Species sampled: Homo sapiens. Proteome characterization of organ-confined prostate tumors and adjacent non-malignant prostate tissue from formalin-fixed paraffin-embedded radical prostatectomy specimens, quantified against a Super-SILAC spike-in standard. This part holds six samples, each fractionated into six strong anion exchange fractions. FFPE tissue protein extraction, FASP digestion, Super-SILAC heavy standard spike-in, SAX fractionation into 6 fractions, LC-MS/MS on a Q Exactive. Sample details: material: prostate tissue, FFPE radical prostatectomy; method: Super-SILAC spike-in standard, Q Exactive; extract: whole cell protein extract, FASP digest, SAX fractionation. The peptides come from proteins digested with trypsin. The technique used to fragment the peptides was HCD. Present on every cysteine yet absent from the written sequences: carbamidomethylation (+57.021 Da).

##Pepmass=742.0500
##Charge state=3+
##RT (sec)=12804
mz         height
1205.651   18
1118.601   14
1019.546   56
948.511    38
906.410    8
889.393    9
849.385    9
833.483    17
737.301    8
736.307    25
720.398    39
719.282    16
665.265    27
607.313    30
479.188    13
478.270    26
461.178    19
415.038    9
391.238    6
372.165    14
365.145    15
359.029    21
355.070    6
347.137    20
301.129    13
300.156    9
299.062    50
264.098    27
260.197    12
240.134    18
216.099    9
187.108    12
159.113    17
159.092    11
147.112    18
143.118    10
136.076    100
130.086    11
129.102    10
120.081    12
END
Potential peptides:
1) (+43.01)-GYTNWAIGLSVADLIESMLK 99%
Mods: carbamylation on the N-terminus
Calculated monoisotopic mass: 2223.1246 Da
Precursor error: +1.6 ppm
Explained intensity: 83%
Bonds covered: 18 of 19
Protein match: L-lactate dehydrogenase B chain (LDHB, P07195)
Matched peaks:
imm. Y: 136.076
y9+: 1019.546
y6+: 720.398
y8+: 948.511
y5+: 607.313
b5+: 665.265
b2+: 264.098
y4+: 478.270
b6+: 736.307
b3-H2O+: 347.137
b4-H2O+: 461.178
y11+: 1205.651
y1+: 147.112
int SV-CO: 159.113
y7+: 833.483
b6-NH3+: 719.282
b3+: 365.145
int NWA: 372.165
y10+: 1118.601
b4+: 479.188
int NW: 301.129
y2+: 260.197
int SV: 187.108
y1-NH3+: 130.086
imm. W: 159.092
y1-H2O+: 129.102
b8-NH3+: 889.393
b7+: 849.385
int TN: 216.099
int ADL: 300.156
b8+: 906.410
y3+: 391.238